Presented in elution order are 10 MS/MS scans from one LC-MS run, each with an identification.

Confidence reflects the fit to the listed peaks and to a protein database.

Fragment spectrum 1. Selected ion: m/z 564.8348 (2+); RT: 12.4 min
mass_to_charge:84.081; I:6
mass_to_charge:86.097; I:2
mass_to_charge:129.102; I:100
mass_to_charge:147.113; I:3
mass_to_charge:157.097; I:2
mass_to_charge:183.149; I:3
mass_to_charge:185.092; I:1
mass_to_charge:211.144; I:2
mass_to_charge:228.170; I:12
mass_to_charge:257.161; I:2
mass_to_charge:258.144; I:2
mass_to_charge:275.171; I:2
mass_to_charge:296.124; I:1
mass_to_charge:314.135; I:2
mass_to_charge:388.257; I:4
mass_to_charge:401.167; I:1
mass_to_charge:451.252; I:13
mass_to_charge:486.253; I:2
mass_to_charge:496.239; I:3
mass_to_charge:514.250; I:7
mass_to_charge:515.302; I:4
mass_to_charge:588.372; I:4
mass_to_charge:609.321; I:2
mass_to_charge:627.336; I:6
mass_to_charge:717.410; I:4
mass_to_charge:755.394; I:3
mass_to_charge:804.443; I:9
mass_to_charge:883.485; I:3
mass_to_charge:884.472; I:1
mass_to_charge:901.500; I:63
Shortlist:
1. VKPSESLIQK, almost certain
Mods: none; Elemental formula: C50H89N13O16; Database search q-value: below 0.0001; Organism: Sordaria macrospora; Order taken from the database: S6-L7
Peaks accounted for:
immonium K-NH3 84.081
immonium L/I 86.097
y1-H2O+ 129.102
y1+ 147.113
int(PS-CO) 157.097
int(PS) 185.092
b2-NH3+ 211.144
b2+ 228.170
y2-H2O+ 257.161
y2-NH3+ 258.144
y2+ 275.171
int(PSE-H2O) 296.124
int(PSE) 314.135
y3+ 388.257
int(PSES) 401.167
y8++ 451.252
int(PSESL) 514.250
y9++ 515.302
y5+ 588.372
int(PSESLI) 627.336
y6+ 717.410
y7+ 804.443
y8-H2O+ 883.485
y8-NH3+ 884.472
y8+ 901.500

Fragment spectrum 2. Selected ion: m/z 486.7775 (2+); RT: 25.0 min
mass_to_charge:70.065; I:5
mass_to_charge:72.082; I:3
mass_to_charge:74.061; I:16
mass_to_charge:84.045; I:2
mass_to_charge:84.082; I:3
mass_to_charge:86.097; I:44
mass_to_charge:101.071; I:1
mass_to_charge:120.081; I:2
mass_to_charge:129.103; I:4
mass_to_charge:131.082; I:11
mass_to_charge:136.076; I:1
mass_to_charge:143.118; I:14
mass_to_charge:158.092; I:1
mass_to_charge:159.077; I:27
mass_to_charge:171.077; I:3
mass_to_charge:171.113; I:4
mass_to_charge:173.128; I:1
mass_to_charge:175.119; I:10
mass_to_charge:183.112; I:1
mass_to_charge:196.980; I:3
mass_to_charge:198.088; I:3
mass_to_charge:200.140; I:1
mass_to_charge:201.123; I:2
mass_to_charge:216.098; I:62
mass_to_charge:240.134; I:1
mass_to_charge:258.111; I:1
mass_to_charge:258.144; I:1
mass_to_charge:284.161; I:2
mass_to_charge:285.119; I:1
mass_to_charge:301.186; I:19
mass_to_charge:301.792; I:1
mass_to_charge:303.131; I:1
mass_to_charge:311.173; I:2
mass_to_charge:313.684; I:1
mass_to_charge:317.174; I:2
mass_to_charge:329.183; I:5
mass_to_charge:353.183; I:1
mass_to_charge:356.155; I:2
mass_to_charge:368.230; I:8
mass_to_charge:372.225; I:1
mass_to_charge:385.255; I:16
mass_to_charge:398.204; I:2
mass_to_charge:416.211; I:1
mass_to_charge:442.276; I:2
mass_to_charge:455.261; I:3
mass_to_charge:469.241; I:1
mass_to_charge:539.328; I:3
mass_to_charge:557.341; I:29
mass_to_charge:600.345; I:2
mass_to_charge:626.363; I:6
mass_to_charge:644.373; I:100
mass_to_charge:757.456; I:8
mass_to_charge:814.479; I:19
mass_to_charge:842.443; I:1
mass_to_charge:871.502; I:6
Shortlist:
1. TGGLSATPLR, almost certain
Mods: none; Elemental formula: C41H73N13O14; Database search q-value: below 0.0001; Organism: Sordaria macrospora; Order taken from the database: A6-T7, P8-L9
Peaks accounted for:
immonium P 70.065
a1+ 74.061
immonium L/I 86.097
a2+ 131.082
int(GL-CO) 143.118
y1-NH3+ 158.092
b2+ 159.077
int(GL) 171.113
int(LS-CO) 173.128
y1+ 175.119
int(LS-H2O) 183.112
b3-H2O+ 198.088
int(LS) 201.123
b3+ 216.098
int(GLS-H2O) 240.134
int(GLS) 258.144
a4+ 301.186
b4-H2O+ 311.173
y6-H2O++ 313.684
b4+ 329.183
y3-NH3+ 368.230
y3+ 385.255
b5-H2O+ 398.204
b5+ 416.211
b6-H2O+ 469.241
y5-H2O+ 539.328
y5+ 557.341
y6-H2O+ 626.363
y6+ 644.373
y7+ 757.456
y8+ 814.479
y9+ 871.502

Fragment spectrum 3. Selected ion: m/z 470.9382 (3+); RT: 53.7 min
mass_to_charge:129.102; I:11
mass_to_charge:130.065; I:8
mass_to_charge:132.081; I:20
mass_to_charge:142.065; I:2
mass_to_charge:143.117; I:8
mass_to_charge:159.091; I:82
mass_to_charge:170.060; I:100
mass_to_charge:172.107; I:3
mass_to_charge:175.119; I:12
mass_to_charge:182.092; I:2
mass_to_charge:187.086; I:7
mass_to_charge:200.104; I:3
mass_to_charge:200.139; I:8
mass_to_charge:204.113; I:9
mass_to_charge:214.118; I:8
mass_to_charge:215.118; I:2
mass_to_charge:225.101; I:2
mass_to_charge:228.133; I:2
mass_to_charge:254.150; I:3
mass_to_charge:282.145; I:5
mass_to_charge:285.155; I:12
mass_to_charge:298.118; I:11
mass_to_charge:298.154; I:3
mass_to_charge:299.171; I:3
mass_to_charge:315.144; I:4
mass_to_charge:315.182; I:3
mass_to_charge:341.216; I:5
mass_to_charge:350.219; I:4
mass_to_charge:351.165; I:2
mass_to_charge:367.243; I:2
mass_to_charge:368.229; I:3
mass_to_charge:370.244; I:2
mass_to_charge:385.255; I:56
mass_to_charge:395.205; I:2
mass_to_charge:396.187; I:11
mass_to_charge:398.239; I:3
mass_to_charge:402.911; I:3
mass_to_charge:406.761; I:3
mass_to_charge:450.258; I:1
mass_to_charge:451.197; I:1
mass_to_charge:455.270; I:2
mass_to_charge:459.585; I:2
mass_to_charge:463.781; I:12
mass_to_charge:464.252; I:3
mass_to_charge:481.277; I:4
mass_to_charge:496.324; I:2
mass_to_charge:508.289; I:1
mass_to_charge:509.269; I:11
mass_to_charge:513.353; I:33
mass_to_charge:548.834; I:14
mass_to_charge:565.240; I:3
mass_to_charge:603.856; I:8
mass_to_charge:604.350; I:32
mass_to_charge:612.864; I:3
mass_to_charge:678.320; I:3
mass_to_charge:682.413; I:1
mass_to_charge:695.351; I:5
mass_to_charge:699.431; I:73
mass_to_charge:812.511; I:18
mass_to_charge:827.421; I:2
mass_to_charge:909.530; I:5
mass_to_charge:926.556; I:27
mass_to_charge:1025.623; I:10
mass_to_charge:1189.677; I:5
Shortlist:
1. WQAVNIWKPIR, almost certain
Mods: none; Elemental formula: C68H103N19O14; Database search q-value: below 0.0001; Organism: Sordaria macrospora; Order taken from the database: P9-I10
Peaks accounted for:
immonium W 159.091
int(QA-CO) 172.107
y1+ 175.119
int(QA) 200.104
int(NI-CO) 200.139
int(VN) 214.118
int(NI) 228.133
int(AVN) 285.155
b2-NH3+ 298.118
int(QAV) 299.171
b2+ 315.144
int(WK) 315.182
y5++ 350.219
y3-H2O+ 367.243
y3-NH3+ 368.229
y3+ 385.255
int(AVNI) 398.239
y6++ 406.761
y7-NH3++ 455.270
y7++ 463.781
y4-NH3+ 496.324
y4+ 513.353
y9++ 548.834
y10-NH3++ 604.350
y10++ 612.864
b6-NH3+ 695.351
y5+ 699.431
y6+ 812.511
y7-NH3+ 909.530
y7+ 926.556
y8+ 1025.623

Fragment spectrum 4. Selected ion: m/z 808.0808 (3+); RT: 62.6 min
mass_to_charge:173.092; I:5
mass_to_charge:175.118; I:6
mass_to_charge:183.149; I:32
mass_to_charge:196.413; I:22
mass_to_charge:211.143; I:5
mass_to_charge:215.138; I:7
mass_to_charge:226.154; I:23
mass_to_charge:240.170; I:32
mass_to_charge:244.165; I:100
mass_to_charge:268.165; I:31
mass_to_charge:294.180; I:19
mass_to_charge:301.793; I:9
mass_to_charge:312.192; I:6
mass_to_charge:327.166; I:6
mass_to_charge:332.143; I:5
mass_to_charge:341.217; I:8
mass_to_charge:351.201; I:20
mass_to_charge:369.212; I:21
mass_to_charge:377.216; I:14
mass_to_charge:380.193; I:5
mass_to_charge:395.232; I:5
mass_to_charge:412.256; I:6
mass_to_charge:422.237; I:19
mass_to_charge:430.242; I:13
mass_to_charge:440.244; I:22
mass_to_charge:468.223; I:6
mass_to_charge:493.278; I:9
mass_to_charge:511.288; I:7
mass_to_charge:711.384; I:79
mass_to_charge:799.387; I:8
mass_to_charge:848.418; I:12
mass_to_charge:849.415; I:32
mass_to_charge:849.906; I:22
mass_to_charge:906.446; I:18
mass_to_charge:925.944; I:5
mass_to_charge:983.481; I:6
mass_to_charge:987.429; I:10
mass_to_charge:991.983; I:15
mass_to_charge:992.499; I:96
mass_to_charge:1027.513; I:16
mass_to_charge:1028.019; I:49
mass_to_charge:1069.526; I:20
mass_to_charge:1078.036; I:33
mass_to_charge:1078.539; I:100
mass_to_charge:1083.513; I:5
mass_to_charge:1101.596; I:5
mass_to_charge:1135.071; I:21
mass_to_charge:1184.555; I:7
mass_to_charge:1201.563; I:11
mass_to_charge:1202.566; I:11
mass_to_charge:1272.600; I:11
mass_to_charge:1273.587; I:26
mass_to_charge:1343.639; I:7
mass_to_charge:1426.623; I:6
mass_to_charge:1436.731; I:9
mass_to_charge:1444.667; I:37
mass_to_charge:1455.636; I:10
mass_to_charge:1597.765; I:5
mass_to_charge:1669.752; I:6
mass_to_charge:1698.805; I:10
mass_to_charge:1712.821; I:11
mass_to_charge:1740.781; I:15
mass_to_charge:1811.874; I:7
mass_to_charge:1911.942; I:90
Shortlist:
1. GPITAATITC[Carbamidomethyl]PRPNFNPPSWPK, highly likely
Mods: carbamidomethylation on C10; Elemental formula: C110H168N30O30S; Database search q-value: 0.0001; Organism: Sordaria macrospora; Order taken from the database: G1-I3, T7-I8, T9-C10, P11-N16, P17-S19, P21-K22
Peaks accounted for:
int(TA) 173.092
int(PI-CO) 183.149
int(PI) 211.143
int(IT) 215.138
y2-H2O+ 226.154
a3+ 240.170
y2+ 244.165
b3+ 268.165
int(PIT-H2O) 294.180
int(PIT) 312.192
a4+ 341.217
b4-H2O+ 351.201
b4+ 369.212
a5+ 412.256
b5-H2O+ 422.237
y3+ 430.242
b5+ 440.244
int(PPSW) 468.223
b6-H2O+ 493.278
b6+ 511.288
y6+ 711.384
y14++ 849.415
y17-NH3++ 983.481
y17++ 991.983
y18++ 1027.513
y9-NH3+ 1069.526
y19++ 1078.036
y12+ 1436.731
y16+ 1911.942

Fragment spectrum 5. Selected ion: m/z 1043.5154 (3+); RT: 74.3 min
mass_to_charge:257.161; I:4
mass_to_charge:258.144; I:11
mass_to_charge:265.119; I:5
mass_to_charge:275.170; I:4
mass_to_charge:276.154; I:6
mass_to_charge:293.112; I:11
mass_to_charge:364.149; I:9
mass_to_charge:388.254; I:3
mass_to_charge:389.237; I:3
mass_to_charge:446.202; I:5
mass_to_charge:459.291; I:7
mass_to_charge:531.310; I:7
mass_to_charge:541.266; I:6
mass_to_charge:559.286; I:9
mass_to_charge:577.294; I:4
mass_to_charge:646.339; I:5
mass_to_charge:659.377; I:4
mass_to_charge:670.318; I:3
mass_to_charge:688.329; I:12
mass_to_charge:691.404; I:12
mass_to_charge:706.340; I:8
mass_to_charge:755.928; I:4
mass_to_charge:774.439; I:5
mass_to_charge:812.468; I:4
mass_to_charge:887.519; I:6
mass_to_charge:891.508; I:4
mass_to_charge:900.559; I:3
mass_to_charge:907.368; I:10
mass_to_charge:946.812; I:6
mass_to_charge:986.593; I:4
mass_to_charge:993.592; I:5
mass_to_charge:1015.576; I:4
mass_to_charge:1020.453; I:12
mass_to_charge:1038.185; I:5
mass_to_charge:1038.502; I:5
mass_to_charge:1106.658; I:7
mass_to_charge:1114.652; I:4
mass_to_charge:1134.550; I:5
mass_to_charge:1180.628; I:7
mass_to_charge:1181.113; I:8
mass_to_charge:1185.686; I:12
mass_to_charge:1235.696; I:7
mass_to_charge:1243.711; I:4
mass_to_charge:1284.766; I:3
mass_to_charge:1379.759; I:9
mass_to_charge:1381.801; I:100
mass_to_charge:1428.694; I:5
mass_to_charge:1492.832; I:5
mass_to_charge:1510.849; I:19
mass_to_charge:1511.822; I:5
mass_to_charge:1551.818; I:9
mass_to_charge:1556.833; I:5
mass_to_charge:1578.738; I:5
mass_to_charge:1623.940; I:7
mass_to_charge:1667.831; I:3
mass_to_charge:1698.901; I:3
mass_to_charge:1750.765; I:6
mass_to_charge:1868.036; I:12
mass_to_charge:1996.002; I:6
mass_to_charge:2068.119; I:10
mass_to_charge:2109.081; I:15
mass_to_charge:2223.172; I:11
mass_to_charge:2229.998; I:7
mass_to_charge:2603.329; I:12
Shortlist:
1. YEAYGWHILTVEDGDHNLDKIAEALQK, almost certain
Mods: none; Elemental formula: C141H210N36O45; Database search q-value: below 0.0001; Organism: Sordaria macrospora; Order taken from the database: Y1-E2, Y4-H7, T10-D13, G14-D15, H16-L18, D19-I21, A22-E23, Q26-K27
Peaks accounted for:
y2-H2O+ 257.161
y2-NH3+ 258.144
a2+ 265.119
y2+ 275.170
b2+ 293.112
b3+ 364.149
y3+ 388.254
y4+ 459.291
y6+ 659.377
b7+ 907.368
y9+ 1015.576
b8+ 1020.453
y12+ 1379.759
y14+ 1551.818
y18+ 1996.002
y19+ 2109.081
Probably co-isolated: AFSGTLEPVAQVLKDAAIEK (2+), giving y2+ 276.154, y3+ 389.237, y5+ 531.310, b6+ 577.294, y6+ 646.339, b7+ 706.340, y7+ 774.439, y8+ 887.519, y11+ 1185.686, y13+ 1381.801, y14+ 1510.849, b15+ 1556.833, b17+ 1698.901

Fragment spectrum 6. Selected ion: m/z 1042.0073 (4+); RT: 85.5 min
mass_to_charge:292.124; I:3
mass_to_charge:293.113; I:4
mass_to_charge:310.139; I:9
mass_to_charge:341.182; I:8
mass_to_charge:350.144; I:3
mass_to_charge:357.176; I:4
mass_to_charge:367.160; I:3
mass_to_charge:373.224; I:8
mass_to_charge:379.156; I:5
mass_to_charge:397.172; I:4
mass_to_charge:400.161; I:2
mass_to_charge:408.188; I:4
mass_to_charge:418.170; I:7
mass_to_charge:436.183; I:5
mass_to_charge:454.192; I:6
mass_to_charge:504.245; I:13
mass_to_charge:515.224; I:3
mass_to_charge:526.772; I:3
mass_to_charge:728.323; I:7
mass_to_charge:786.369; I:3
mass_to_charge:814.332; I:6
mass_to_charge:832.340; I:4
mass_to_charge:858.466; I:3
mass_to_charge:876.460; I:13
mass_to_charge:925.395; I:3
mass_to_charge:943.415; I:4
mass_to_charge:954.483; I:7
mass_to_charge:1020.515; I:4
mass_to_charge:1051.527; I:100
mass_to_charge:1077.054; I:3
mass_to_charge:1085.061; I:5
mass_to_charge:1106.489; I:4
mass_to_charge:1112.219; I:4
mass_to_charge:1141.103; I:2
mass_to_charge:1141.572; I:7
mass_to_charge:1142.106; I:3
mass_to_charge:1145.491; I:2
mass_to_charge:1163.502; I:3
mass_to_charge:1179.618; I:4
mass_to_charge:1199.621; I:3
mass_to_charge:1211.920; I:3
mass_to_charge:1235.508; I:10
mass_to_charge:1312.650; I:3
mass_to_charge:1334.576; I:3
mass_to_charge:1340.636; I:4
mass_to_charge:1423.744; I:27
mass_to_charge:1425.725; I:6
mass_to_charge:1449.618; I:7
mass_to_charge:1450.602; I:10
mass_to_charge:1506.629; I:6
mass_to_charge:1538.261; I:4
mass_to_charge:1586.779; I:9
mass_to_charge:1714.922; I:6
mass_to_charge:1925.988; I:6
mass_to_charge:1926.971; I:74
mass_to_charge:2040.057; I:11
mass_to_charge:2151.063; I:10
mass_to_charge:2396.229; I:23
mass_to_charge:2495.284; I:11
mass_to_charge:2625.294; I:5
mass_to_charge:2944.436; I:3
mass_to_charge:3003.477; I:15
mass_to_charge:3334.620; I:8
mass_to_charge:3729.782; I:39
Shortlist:
1. GSFSGPPDSPYAGGTYEVDIQIPDKYPFKPPAMYLMTK, highly likely
Mods: none; Elemental formula: C193H282N42O57S2; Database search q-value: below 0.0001; Organism: Sordaria macrospora; Order taken from the database: G1-F3, P6-S9, P10-A12, G13-Y16, I20-Q21, P23-D24, P27-F28, P31-A32, M33-K38
Peaks accounted for:
b3+ 292.124
int(YE) 293.113
int(PPD) 310.139
int(PDK) 341.182
int(DIQ) 357.176
int(GPPD) 367.160
int(PFK) 373.224
b4+ 379.156
int(PPDS) 397.172
a5+ 408.188
b5-H2O+ 418.170
b5+ 436.183
int(PDKY) 504.245
b6-H2O+ 515.224
y6+ 786.369
b9-H2O+ 814.332
b9+ 832.340
y8+ 954.483
y17++ 1020.515
y9+ 1051.527
y19++ 1141.103
b12-H2O+ 1145.491
b12+ 1163.502
y10+ 1179.618
y22++ 1312.650
y12+ 1423.744
y13+ 1586.779
y14+ 1714.922
y16+ 1926.971
y17+ 2040.057
y18-NH3+ 2151.063
y20+ 2396.229
y21+ 2495.284
y33+ 3729.782

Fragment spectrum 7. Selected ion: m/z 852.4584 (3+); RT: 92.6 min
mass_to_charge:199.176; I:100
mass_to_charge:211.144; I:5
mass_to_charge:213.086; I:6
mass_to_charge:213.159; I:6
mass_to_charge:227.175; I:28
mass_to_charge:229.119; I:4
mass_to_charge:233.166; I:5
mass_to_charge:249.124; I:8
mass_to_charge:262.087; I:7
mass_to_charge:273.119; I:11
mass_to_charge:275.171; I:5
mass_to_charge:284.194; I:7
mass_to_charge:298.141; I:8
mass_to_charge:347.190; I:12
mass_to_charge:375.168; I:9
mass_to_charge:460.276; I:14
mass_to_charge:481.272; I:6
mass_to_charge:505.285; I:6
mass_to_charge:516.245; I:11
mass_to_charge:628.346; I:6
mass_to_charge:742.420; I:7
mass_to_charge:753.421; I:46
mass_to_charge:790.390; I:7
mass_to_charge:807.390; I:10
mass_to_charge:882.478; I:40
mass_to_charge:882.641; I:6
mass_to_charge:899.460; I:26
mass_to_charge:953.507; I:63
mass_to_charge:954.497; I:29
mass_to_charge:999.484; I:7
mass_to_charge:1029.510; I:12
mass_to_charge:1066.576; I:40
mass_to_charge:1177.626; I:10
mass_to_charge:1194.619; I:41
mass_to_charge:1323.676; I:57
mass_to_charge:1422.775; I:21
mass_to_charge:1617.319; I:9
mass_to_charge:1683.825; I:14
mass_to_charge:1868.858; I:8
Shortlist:
1. LIGNTFILNM[Oxidation]VEQIAEGHVLAEK, almost certain
Mods: oxidation on M10; Elemental formula: C114H187N29O35S; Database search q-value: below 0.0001; Organism: Sordaria macrospora; Order taken from the database: N4-L8, N9-M10, G17-V19, A21-K23
Peaks accounted for:
a2+ 199.176
int(VL) 213.159
b2+ 227.175
int(VE) 229.119
int(TF) 249.124
int(GNT) 273.119
b3+ 284.194
y3+ 347.190
int(LNM[Oxidation]) 375.168
y4+ 460.276
b5-H2O+ 481.272
b6-H2O+ 628.346
b7-NH3+ 742.420
y7+ 753.421
y8+ 882.478
y9+ 953.507
y10+ 1066.576
y11-NH3+ 1177.626
y11+ 1194.619
y12+ 1323.676
y13+ 1422.775
y15+ 1683.825

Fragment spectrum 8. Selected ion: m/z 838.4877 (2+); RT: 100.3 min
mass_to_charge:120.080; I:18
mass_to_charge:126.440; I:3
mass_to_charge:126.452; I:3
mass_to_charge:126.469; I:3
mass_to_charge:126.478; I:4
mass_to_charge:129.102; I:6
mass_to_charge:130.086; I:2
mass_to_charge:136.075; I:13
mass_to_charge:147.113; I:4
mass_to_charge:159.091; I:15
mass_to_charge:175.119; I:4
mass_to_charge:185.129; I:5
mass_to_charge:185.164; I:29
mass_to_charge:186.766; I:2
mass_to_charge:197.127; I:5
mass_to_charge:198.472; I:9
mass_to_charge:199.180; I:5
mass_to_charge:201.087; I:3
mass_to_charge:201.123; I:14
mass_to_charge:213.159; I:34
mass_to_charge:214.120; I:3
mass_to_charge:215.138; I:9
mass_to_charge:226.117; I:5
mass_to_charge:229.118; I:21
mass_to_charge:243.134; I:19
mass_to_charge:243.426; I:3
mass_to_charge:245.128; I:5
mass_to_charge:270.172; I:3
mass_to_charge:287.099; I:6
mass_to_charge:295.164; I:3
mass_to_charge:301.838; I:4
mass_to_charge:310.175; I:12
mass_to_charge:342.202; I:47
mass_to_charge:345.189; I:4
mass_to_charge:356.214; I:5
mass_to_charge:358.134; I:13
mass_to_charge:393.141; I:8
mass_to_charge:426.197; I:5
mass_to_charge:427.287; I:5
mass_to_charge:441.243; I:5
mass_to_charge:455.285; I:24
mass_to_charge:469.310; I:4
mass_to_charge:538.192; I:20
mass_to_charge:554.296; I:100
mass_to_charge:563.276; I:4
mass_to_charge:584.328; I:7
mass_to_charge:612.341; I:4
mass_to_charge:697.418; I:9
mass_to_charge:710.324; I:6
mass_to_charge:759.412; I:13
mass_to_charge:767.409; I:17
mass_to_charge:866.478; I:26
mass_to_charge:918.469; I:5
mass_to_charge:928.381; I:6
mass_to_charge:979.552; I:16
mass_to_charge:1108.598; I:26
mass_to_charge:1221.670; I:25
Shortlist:
1. IVEILEIVNVPFYK, almost certain
Mods: none; Elemental formula: C82H130N16O21; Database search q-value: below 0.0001; Organism: Sordaria macrospora; Order taken from the database: I1-V2, N9-V10, P11-F12
Peaks accounted for:
immonium F 120.080
y1-H2O+ 129.102
y1-NH3+ 130.086
immonium Y 136.075
y1+ 147.113
a2+ 185.164
int(VP) 197.127
int(VE-CO) 201.123
b2+ 213.159
int(VN) 214.120
int(EI-CO) 215.138
int(VE) 229.118
int(EI) 243.134
int(PF) 245.128
y2+ 310.175
b3+ 342.202
a4+ 427.287
b4+ 455.285
y4+ 554.296
b6+ 697.418
y6+ 767.409
y7+ 866.478
y8+ 979.552
y9+ 1108.598
y10+ 1221.670

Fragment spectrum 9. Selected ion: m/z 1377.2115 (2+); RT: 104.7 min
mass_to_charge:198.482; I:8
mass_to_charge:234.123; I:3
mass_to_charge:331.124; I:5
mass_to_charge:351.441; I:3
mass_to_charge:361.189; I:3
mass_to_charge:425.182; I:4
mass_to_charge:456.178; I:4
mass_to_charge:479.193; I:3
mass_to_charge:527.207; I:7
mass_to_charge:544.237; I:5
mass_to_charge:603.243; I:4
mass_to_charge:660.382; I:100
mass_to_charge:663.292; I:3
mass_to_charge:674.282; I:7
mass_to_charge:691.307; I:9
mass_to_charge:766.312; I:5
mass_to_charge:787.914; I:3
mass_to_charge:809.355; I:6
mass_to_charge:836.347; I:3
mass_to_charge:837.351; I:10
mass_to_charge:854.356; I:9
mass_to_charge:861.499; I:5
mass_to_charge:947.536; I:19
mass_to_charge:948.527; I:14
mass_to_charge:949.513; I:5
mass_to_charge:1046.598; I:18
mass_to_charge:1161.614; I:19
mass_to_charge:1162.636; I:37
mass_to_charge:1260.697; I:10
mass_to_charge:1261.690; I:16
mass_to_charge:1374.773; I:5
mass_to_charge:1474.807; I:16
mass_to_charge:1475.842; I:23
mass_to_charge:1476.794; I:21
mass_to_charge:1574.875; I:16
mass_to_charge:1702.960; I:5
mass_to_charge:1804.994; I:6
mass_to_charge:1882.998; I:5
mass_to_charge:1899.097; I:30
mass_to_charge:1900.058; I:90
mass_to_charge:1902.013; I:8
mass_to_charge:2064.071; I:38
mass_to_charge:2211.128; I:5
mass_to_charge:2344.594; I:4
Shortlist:
1. ASGDVNFYPTQVTLVDVSSIPFQLR, highly likely
Mods: none; Elemental formula: C125H193N31O39; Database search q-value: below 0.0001; Organism: Sordaria macrospora; Order taken from the database: A1-D4, P9-V12, T13-L14, S18-I20, P21-R25
Peaks accounted for:
b4+ 331.124
int(VNF) 361.189
int(NFY) 425.182
b6-NH3+ 527.207
b6+ 544.237
y5+ 660.382
b7-NH3+ 674.282
b7+ 691.307
b8-H2O+ 836.347
b8-NH3+ 837.351
b8+ 854.356
y8+ 947.536
y9+ 1046.598
y10+ 1161.614
y20++ 1162.636
y11+ 1260.697
y13+ 1474.807
y17-NH3+ 1882.998
y17+ 1900.058

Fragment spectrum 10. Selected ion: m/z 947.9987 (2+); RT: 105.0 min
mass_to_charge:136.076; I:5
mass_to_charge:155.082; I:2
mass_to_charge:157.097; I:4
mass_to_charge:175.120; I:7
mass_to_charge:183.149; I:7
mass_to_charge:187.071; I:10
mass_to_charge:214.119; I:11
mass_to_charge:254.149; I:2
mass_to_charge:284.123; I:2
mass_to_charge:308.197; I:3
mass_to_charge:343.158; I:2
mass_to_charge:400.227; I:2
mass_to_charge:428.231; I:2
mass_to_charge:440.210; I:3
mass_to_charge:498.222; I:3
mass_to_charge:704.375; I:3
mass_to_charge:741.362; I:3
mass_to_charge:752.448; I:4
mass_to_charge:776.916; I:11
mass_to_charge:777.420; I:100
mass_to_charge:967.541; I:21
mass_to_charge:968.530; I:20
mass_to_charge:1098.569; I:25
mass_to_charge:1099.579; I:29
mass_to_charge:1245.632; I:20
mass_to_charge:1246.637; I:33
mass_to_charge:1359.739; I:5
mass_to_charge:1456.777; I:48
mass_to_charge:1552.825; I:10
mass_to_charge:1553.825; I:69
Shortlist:
1. GVGEPPLFMGSAVFFAIR, almost certain
Mods: none; Elemental formula: C90H135N21O22S; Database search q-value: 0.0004; Organism: Sordaria macrospora; Order taken from the database: G1-V2, P6-L7, G10-A12, V13-I17
Peaks accounted for:
b2+ 157.097
y1+ 175.120
b3+ 214.119
int(GEP) 284.123
int(PPL) 308.197
b4+ 343.158
b5+ 440.210
y6+ 752.448
y14++ 776.916
y9+ 967.541
y10+ 1098.569
y10+ 13C 1099.579
y11+ 1245.632
y14+ 1552.825

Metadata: The sample comes from Sordaria macrospora. Sample details: strain: R19027 (wild type); genotype: wild type; genome: PRJNA391581; material: mycelium; time: 7 days; medium: BMM liquid medium; method: trypsin digestion, pH 8. Proteins were cut into peptides with trypsin.